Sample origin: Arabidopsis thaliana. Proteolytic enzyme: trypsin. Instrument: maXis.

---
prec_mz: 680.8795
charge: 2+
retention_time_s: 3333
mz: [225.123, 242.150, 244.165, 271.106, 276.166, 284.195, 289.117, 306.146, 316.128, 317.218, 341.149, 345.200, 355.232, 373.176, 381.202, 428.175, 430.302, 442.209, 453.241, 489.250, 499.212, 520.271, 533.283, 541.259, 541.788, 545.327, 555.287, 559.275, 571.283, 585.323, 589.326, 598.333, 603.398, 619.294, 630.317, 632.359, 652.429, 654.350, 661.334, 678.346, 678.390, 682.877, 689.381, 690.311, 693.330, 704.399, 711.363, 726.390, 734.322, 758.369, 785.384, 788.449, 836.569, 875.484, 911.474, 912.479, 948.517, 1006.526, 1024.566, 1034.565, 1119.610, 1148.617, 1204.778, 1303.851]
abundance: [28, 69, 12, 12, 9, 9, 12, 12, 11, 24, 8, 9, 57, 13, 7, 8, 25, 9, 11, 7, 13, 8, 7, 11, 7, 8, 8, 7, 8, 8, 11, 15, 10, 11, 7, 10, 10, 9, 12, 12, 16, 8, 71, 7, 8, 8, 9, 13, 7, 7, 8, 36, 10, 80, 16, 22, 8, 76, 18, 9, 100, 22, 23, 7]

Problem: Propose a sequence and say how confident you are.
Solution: IQLMSVGSDLLGK [near certain, 99%]

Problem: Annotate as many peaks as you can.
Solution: 225.123 is b2-NH3 | 242.150 is b2 | 284.195 is internal LLG | 317.218 is y3 | 345.200 is y7++ | 355.232 is b3 | 430.302 is y4 | 545.327 is y5 | 632.359 is y6 | 689.381 is y7 | 788.449 is y8 | 875.484 is y9 | 1006.526 is y10 | 1119.610 is y11

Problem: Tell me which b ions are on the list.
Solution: b2 and b3.